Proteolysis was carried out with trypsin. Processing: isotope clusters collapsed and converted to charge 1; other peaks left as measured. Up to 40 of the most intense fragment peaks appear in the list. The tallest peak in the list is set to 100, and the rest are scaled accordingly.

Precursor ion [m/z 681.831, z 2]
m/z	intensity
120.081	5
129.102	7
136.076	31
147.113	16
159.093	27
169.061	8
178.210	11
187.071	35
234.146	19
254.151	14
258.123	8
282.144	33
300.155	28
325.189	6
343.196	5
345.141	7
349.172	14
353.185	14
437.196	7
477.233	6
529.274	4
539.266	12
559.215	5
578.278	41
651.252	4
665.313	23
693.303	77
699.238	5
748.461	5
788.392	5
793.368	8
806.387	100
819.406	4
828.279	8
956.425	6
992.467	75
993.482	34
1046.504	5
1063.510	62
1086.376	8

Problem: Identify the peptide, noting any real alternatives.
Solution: EGLAWIDTQDSK (near certain)

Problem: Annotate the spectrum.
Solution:
y1-H2O 129.10
y1 147.11
immonium W 159.09
b2-H2O 169.06
b2 187.07
y2 234.15
int. AW 258.12
b3-H2O 282.14
b3 300.16
int. DTQ 345.14
y3 349.17
b4-H2O 353.19
y4 477.23
b5-H2O 539.27
y5 578.28
y6 693.30
y7 806.39
y8 992.47
y9 1063.51